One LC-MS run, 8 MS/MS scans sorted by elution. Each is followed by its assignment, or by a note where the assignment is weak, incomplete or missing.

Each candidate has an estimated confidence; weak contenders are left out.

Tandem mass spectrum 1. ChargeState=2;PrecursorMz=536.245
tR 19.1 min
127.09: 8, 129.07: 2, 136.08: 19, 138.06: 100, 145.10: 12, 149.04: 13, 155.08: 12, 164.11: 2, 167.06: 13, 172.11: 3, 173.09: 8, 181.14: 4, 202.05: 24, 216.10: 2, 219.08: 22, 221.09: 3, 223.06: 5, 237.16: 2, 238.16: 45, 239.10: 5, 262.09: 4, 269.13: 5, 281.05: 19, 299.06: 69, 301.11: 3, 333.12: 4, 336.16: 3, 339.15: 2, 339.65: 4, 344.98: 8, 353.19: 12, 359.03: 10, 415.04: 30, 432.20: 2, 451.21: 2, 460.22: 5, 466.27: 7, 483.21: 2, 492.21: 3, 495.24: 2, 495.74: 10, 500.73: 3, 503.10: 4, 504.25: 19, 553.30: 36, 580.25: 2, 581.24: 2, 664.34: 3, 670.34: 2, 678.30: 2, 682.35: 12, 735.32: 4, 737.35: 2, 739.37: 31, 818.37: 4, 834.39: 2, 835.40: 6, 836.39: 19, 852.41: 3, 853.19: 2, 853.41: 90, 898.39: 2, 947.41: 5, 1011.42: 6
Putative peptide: AM(ox)NGESLDGR(+6)
P(correct): 99%
Peak labels:
127.09: 8 n/a, 129.07: 2 n/a, 136.08: 19 n/a, 138.06: 100 n/a, 145.10: 12 n/a, 149.04: 13 n/a, 155.08: 12 b2-CH4SO, 164.11: 2 y1-NH3, 167.06: 13 n/a, 172.11: 3 n/a, 173.09: 8 n/a, 181.14: 4 y1, 202.05: 24 n/a, 216.10: 2 n/a, 219.08: 22 b2, 221.09: 3 n/a, 223.06: 5 n/a, 237.16: 2 n/a, 238.16: 45 y2, 239.10: 5 n/a, 262.09: 4 n/a, 269.13: 5 b3-CH4SO, 281.05: 19 n/a, 299.06: 69 n/a, 301.11: 3 int. NGE, 333.12: 4 b3, 336.16: 3 y3-NH3, 339.15: 2 n/a, 339.65: 4 n/a, 344.98: 8 n/a, 353.19: 12 y3, 359.03: 10 n/a, 415.04: 30 n/a, 432.20: 2 n/a, 451.21: 2 n/a, 460.22: 5 n/a, 466.27: 7 y4, 483.21: 2 n/a, 492.21: 3 y9-NH3(2+), 495.24: 2 n/a, 495.74: 10 n/a, 500.73: 3 y9(2+), 503.10: 4 n/a, 504.25: 19 parent-CH4SO(2+), 553.30: 36 y5, 580.25: 2 n/a, 581.24: 2 n/a, 664.34: 3 y6-H2O, 670.34: 2 n/a, 678.30: 2 n/a, 682.35: 12 y6, 735.32: 4 n/a, 737.35: 2 n/a, 739.37: 31 y7, 818.37: 4 n/a, 834.39: 2 n/a, 835.40: 6 y8-H2O, 836.39: 19 y8-NH3, 852.41: 3 n/a, 853.19: 2 n/a, 853.41: 90 y8, 898.39: 2 n/a, 947.41: 5 n/a, 1011.42: 6 n/a

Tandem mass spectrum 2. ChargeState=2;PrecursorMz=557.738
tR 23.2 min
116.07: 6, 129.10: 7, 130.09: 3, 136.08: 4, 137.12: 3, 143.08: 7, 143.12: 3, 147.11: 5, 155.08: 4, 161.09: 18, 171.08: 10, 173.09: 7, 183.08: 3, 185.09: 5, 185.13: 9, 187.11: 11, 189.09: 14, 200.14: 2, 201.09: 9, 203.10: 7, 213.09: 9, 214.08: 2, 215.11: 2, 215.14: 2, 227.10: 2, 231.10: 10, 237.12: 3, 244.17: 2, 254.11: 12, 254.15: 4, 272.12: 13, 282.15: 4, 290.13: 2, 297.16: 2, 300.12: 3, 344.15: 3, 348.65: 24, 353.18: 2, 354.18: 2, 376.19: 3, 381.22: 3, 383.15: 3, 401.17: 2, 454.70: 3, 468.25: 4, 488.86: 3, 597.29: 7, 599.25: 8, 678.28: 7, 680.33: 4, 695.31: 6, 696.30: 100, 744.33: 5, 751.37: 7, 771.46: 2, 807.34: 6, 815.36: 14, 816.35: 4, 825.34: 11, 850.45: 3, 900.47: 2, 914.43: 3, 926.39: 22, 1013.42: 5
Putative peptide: TSTEPGC[+125.0477]ER[+10.0083]
P(correct): 90%
Peak labels:
116.07: 6 n/a, 129.10: 7 n/a, 130.09: 3 n/a, 136.08: 4 n/a, 137.12: 3 n/a, 143.08: 7 n/a, 143.12: 3 n/a, 147.11: 5 n/a, 155.08: 4 int. PG, 161.09: 18 a2, 171.08: 10 b2-H2O, 173.09: 7 n/a, 183.08: 3 n/a, 185.09: 5 n/a, 185.13: 9 y1, 187.11: 11 n/a, 189.09: 14 b2, 200.14: 2 n/a, 201.09: 9 n/a, 203.10: 7 int. TE-CO, 213.09: 9 int. TE-H2O, 214.08: 2 n/a, 215.11: 2 n/a, 215.14: 2 n/a, 227.10: 2 int. EP, 231.10: 10 int. TE, 237.12: 3 n/a, 244.17: 2 n/a, 254.11: 12 n/a, 254.15: 4 n/a, 272.12: 13 b3-H2O, 282.15: 4 n/a, 290.13: 2 b3, 297.16: 2 n/a, 300.12: 3 n/a, 344.15: 3 n/a, 348.65: 24 y5(2+), 353.18: 2 n/a, 354.18: 2 n/a, 376.19: 3 n/a, 381.22: 3 n/a, 383.15: 3 n/a, 401.17: 2 b4-H2O, 454.70: 3 y7-H2O(2+), 468.25: 4 n/a, 488.86: 3 n/a, 597.29: 7 n/a, 599.25: 8 y4, 678.28: 7 n/a, 680.33: 4 n/a, 695.31: 6 n/a, 696.30: 100 y5, 744.33: 5 n/a, 751.37: 7 n/a, 771.46: 2 n/a, 807.34: 6 y6-H2O, 815.36: 14 n/a, 816.35: 4 n/a, 825.34: 11 y6, 850.45: 3 n/a, 900.47: 2 n/a, 914.43: 3 n/a, 926.39: 22 y7, 1013.42: 5 y8

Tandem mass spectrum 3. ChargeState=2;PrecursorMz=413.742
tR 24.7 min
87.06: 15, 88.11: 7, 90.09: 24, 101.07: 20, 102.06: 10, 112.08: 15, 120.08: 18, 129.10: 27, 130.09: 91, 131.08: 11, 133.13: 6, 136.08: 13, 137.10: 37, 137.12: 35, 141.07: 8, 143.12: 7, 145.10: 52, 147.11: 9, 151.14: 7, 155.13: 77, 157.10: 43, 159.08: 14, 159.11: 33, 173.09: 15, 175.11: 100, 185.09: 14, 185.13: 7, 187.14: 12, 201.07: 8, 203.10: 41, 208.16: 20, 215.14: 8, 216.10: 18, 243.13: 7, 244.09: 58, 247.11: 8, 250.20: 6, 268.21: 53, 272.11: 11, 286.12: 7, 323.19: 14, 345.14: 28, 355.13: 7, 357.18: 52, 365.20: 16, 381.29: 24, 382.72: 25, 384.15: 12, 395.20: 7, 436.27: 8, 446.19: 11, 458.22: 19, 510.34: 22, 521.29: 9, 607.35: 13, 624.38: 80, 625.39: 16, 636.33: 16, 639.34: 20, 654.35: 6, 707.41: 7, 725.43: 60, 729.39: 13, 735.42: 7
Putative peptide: TTNEIIK(+8)
P(correct): 99%
Peak labels:
87.06: 15 immonium N, 88.11: 7 n/a, 90.09: 24 n/a, 101.07: 20 n/a, 102.06: 10 immonium E, 112.08: 15 n/a, 120.08: 18 n/a, 129.10: 27 n/a, 130.09: 91 n/a, 131.08: 11 n/a, 133.13: 6 n/a, 136.08: 13 n/a, 137.10: 37 n/a, 137.12: 35 y1-H2O, 141.07: 8 n/a, 143.12: 7 n/a, 145.10: 52 n/a, 147.11: 9 n/a, 151.14: 7 n/a, 155.13: 77 y1, 157.10: 43 n/a, 159.08: 14 n/a, 159.11: 33 n/a, 173.09: 15 n/a, 175.11: 100 a2, 185.09: 14 b2-H2O, 185.13: 7 n/a, 187.14: 12 n/a, 201.07: 8 n/a, 203.10: 41 b2, 208.16: 20 n/a, 215.14: 8 n/a, 216.10: 18 n/a, 243.13: 7 n/a, 244.09: 58 n/a, 247.11: 8 n/a, 250.20: 6 y2-H2O, 268.21: 53 y2, 272.11: 11 n/a, 286.12: 7 n/a, 323.19: 14 n/a, 345.14: 28 int. TNE, 355.13: 7 n/a, 357.18: 52 int. NEI, 365.20: 16 n/a, 381.29: 24 y3, 382.72: 25 n/a, 384.15: 12 n/a, 395.20: 7 n/a, 436.27: 8 n/a, 446.19: 11 b4, 458.22: 19 int. TNEI, 510.34: 22 y4, 521.29: 9 n/a, 607.35: 13 y5-NH3, 624.38: 80 y5, 625.39: 16 n/a, 636.33: 16 n/a, 639.34: 20 n/a, 654.35: 6 b6-H2O, 707.41: 7 n/a, 725.43: 60 y6, 729.39: 13 n/a, 735.42: 7 n/a

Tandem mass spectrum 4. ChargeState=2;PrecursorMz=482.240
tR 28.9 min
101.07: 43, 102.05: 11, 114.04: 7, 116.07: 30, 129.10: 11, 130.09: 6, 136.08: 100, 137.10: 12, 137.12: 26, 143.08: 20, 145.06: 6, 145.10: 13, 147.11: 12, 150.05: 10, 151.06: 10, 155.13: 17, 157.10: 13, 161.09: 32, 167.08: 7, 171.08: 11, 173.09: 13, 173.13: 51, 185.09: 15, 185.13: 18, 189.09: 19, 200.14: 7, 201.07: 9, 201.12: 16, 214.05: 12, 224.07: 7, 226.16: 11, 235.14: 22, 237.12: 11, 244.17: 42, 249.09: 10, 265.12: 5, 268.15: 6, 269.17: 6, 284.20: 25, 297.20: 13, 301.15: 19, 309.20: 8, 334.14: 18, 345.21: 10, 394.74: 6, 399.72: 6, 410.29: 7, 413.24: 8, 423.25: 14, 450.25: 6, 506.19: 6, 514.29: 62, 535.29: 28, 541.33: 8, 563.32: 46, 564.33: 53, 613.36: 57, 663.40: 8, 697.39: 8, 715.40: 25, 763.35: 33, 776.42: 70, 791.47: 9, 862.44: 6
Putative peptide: no confident match

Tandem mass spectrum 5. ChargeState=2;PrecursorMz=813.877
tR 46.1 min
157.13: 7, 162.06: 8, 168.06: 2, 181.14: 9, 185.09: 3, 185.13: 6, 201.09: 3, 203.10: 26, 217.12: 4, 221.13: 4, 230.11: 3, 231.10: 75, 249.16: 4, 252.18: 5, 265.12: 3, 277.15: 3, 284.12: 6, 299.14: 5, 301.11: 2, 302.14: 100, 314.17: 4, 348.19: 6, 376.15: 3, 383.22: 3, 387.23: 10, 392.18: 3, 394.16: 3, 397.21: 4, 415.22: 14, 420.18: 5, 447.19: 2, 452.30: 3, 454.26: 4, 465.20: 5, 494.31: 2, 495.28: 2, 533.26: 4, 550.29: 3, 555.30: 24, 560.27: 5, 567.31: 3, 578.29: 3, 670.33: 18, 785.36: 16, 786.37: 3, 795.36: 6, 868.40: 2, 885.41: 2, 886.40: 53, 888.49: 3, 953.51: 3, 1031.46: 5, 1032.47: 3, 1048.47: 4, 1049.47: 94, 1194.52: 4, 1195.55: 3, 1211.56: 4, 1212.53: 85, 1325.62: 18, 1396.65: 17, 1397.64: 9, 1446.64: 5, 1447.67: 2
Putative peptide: TEALYYTDDTAMAR(+6)
P(correct): 99%
Peak labels:
157.13: 7 int. AL-CO, 162.06: 8 n/a, 168.06: 2 n/a, 181.14: 9 y1, 185.09: 3 n/a, 185.13: 6 int. AL, 201.09: 3 int. EA, 203.10: 26 a2, 217.12: 4 n/a, 221.13: 4 n/a, 230.11: 3 n/a, 231.10: 75 b2, 249.16: 4 int. LY-CO, 252.18: 5 y2, 265.12: 3 int. YT, 277.15: 3 int. LY, 284.12: 6 b3-H2O, 299.14: 5 n/a, 301.11: 2 n/a, 302.14: 100 b3, 314.17: 4 int. EAL, 348.19: 6 int. ALY, 376.15: 3 n/a, 383.22: 3 y3, 387.23: 10 a4, 392.18: 3 n/a, 394.16: 3 n/a, 397.21: 4 b4-H2O, 415.22: 14 b4, 420.18: 5 n/a, 447.19: 2 n/a, 452.30: 3 n/a, 454.26: 4 y4, 465.20: 5 n/a, 494.31: 2 n/a, 495.28: 2 n/a, 533.26: 4 n/a, 550.29: 3 a5, 555.30: 24 y5, 560.27: 5 b5-H2O, 567.31: 3 n/a, 578.29: 3 b5, 670.33: 18 y6, 785.36: 16 y7, 786.37: 3 n/a, 795.36: 6 n/a, 868.40: 2 y8-H2O, 885.41: 2 n/a, 886.40: 53 y8, 888.49: 3 n/a, 953.51: 3 n/a, 1031.46: 5 y9-H2O, 1032.47: 3 n/a, 1048.47: 4 n/a, 1049.47: 94 y9, 1194.52: 4 y10-H2O, 1195.55: 3 n/a, 1211.56: 4 n/a, 1212.53: 85 y10, 1325.62: 18 y11, 1396.65: 17 y12, 1397.64: 9 n/a, 1446.64: 5 n/a, 1447.67: 2 n/a

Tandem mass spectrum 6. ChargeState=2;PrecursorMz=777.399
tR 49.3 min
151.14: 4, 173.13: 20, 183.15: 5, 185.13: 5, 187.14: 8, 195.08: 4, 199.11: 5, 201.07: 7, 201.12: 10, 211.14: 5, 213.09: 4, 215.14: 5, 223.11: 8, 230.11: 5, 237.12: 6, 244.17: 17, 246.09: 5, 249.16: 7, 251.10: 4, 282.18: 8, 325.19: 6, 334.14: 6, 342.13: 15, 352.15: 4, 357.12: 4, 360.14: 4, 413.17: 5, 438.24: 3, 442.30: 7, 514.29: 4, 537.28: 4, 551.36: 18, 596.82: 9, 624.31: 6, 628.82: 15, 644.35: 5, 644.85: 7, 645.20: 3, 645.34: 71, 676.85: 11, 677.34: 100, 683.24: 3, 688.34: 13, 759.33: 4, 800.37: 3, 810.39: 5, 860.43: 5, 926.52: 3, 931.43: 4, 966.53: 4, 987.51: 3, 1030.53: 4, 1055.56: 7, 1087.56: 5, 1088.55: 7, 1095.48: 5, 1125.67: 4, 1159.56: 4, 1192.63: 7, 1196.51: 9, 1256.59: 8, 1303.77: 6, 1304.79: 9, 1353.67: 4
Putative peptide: SIPPEGLAQSELM(ox)R(+10)
P(correct): 65%
Peak labels:
151.14: 4 n/a, 173.13: 20 a2, 183.15: 5 n/a, 185.13: 5 y1, 187.14: 8 n/a, 195.08: 4 n/a, 199.11: 5 n/a, 201.07: 7 n/a, 201.12: 10 b2, 211.14: 5 n/a, 213.09: 4 n/a, 215.14: 5 n/a, 223.11: 8 n/a, 230.11: 5 n/a, 237.12: 6 n/a, 244.17: 17 n/a, 246.09: 5 n/a, 249.16: 7 n/a, 251.10: 4 n/a, 282.18: 8 n/a, 325.19: 6 n/a, 334.14: 6 n/a, 342.13: 15 n/a, 352.15: 4 n/a, 357.12: 4 n/a, 360.14: 4 n/a, 413.17: 5 n/a, 438.24: 3 n/a, 442.30: 7 n/a, 514.29: 4 n/a, 537.28: 4 n/a, 551.36: 18 n/a, 596.82: 9 y11-CH4SO(2+), 624.31: 6 n/a, 628.82: 15 y11(2+), 644.35: 5 n/a, 644.85: 7 n/a, 645.20: 3 n/a, 645.34: 71 y12-CH4SO(2+), 676.85: 11 n/a, 677.34: 100 y12(2+), 683.24: 3 n/a, 688.34: 13 n/a, 759.33: 4 n/a, 800.37: 3 n/a, 810.39: 5 n/a, 860.43: 5 y7, 926.52: 3 n/a, 931.43: 4 n/a, 966.53: 4 y9-CH4SO, 987.51: 3 n/a, 1030.53: 4 y9, 1055.56: 7 n/a, 1087.56: 5 n/a, 1088.55: 7 n/a, 1095.48: 5 n/a, 1125.67: 4 n/a, 1159.56: 4 y10, 1192.63: 7 y11-CH4SO, 1196.51: 9 n/a, 1256.59: 8 n/a, 1303.77: 6 n/a, 1304.79: 9 n/a, 1353.67: 4 y12

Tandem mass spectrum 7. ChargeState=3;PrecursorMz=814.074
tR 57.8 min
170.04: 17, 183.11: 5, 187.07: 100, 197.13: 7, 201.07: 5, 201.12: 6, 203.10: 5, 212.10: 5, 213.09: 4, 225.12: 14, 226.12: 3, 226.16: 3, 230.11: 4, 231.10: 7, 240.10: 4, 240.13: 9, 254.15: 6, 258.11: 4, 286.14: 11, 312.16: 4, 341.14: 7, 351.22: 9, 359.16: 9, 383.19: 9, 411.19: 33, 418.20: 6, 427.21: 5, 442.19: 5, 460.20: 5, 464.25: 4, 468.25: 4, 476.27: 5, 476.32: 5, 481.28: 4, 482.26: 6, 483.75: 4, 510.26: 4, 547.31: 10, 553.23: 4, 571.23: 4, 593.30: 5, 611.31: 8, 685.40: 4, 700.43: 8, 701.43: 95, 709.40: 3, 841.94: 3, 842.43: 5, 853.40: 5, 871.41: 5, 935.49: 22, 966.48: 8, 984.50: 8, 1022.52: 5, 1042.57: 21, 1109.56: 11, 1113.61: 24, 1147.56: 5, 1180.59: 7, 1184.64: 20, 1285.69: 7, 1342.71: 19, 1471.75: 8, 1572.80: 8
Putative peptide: TPVEGAQTSIYLASSPEVEGVSGR(+6)
P(correct): 85%
Peak labels:
170.04: 17 n/a, 183.11: 5 n/a, 187.07: 100 n/a, 197.13: 7 n/a, 201.07: 5 n/a, 201.12: 6 n/a, 203.10: 5 n/a, 212.10: 5 n/a, 213.09: 4 n/a, 225.12: 14 n/a, 226.12: 3 n/a, 226.16: 3 n/a, 230.11: 4 n/a, 231.10: 7 n/a, 240.10: 4 n/a, 240.13: 9 n/a, 254.15: 6 n/a, 258.11: 4 n/a, 286.14: 11 n/a, 312.16: 4 n/a, 341.14: 7 n/a, 351.22: 9 n/a, 359.16: 9 n/a, 383.19: 9 n/a, 411.19: 33 n/a, 418.20: 6 n/a, 427.21: 5 n/a, 442.19: 5 n/a, 460.20: 5 n/a, 464.25: 4 y5-NH3, 468.25: 4 y9(2+), 476.27: 5 n/a, 476.32: 5 n/a, 481.28: 4 y5, 482.26: 6 n/a, 483.75: 4 n/a, 510.26: 4 n/a, 547.31: 10 n/a, 553.23: 4 n/a, 571.23: 4 n/a, 593.30: 5 y6-NH3, 611.31: 8 n/a, 685.40: 4 n/a, 700.43: 8 n/a, 701.43: 95 n/a, 709.40: 3 y7, 841.94: 3 n/a, 842.43: 5 n/a, 853.40: 5 b9-H2O, 871.41: 5 b9, 935.49: 22 y9, 966.48: 8 b10-H2O, 984.50: 8 b10, 1022.52: 5 y10, 1042.57: 21 n/a, 1109.56: 11 y11, 1113.61: 24 n/a, 1147.56: 5 b11, 1180.59: 7 y12, 1184.64: 20 n/a, 1285.69: 7 n/a, 1342.71: 19 n/a, 1471.75: 8 n/a, 1572.80: 8 n/a

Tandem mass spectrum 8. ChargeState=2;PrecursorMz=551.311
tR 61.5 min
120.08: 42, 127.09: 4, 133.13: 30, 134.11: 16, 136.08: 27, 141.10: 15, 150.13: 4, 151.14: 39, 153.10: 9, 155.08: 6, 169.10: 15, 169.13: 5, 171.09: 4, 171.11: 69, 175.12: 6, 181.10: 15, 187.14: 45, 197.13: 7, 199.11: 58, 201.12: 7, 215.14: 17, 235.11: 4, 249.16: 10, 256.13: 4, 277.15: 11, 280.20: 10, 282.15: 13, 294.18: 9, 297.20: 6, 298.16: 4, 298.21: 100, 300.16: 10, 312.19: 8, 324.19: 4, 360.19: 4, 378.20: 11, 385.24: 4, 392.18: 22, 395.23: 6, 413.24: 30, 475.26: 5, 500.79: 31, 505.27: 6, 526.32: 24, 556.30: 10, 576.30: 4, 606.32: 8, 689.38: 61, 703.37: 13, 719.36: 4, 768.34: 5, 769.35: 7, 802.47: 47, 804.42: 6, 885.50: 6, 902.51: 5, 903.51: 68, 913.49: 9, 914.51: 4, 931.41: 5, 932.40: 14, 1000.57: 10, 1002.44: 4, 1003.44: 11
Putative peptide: TPTLYLDFK(+4)
P(correct): 99%
Peak labels:
120.08: 42 immonium F, 127.09: 4 n/a, 133.13: 30 y1-H2O, 134.11: 16 y1-NH3, 136.08: 27 immonium Y, 141.10: 15 n/a, 150.13: 4 n/a, 151.14: 39 y1, 153.10: 9 n/a, 155.08: 6 n/a, 169.10: 15 n/a, 169.13: 5 n/a, 171.09: 4 n/a, 171.11: 69 a2, 175.12: 6 n/a, 181.10: 15 b2-H2O, 187.14: 45 int. TL-CO, 197.13: 7 int. TL-H2O, 199.11: 58 b2, 201.12: 7 n/a, 215.14: 17 int. TL, 235.11: 4 n/a, 249.16: 10 int. LY-CO, 256.13: 4 n/a, 277.15: 11 int. LY, 280.20: 10 y2-H2O, 282.15: 13 b3-H2O, 294.18: 9 int. PTL-H2O, 297.20: 6 n/a, 298.16: 4 n/a, 298.21: 100 y2, 300.16: 10 b3, 312.19: 8 int. PTL, 324.19: 4 n/a, 360.19: 4 int. TLY-H2O, 378.20: 11 int. TLY, 385.24: 4 n/a, 392.18: 22 int. YLD, 395.23: 6 b4-H2O, 413.24: 30 n/a, 475.26: 5 int. PTLY, 500.79: 31 y8(2+), 505.27: 6 int. LYLD, 526.32: 24 y4, 556.30: 10 n/a, 576.30: 4 b5, 606.32: 8 n/a, 689.38: 61 b6, 703.37: 13 int. PTLYLD, 719.36: 4 n/a, 768.34: 5 n/a, 769.35: 7 n/a, 802.47: 47 y6, 804.42: 6 b7, 885.50: 6 y7-H2O, 902.51: 5 n/a, 903.51: 68 y7, 913.49: 9 n/a, 914.51: 4 n/a, 931.41: 5 n/a, 932.40: 14 n/a, 1000.57: 10 y8, 1002.44: 4 n/a, 1003.44: 11 n/a

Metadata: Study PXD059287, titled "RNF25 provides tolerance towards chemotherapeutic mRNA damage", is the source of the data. Source species: Homo sapiens. Proteolytic enzyme: trypsin. The peptide ions were fragmented by HCD; the mass spectrometer was Q Exactive Plus.